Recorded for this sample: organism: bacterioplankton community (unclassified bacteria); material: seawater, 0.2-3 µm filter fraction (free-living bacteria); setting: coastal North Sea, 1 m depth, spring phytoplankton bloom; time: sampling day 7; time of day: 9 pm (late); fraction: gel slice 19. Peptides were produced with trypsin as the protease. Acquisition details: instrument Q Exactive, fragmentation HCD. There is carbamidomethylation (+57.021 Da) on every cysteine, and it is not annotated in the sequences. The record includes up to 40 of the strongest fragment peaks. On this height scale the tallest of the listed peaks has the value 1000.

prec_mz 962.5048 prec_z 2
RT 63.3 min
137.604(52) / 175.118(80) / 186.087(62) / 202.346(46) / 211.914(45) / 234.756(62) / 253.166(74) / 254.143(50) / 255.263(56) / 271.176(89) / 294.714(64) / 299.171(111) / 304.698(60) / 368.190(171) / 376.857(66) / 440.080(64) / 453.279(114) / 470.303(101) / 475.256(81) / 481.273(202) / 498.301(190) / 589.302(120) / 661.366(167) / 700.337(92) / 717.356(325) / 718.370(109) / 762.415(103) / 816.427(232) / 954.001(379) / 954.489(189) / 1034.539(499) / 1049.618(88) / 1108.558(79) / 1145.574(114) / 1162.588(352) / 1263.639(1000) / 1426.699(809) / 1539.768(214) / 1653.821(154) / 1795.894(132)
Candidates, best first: {"KAANLYTQAFVQNTQAR": 0.99}
Modified residues: none
Elemental formula: C84H134N26O26
Monoisotopic mass: 1922.9963 Da
Error: -0.6 ppm
Explained intensity: 85%
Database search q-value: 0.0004
Fragment assignments:
- 175.12: y1
- 186.09: int(AN)
- 253.17: b3-H2O
- 271.18: b3
- 299.17: int(ANL)
- 368.19: b4-NH3
- 470.30: a5
- 475.26: y4
- 481.27: b5-NH3
- 498.30: b5
- 589.30: y5
- 661.37: b6
- 700.34: y6-NH3
- 717.36: y6
- 762.42: b7
- 816.43: y7
- 954.00: precursor-NH3++
- 1034.54: y9
- 1108.56: b10
- 1145.57: y10-NH3
- 1162.59: y10
- 1263.64: y11
- 1426.70: y12
- 1539.77: y13
- 1653.82: y14
- 1795.89: y16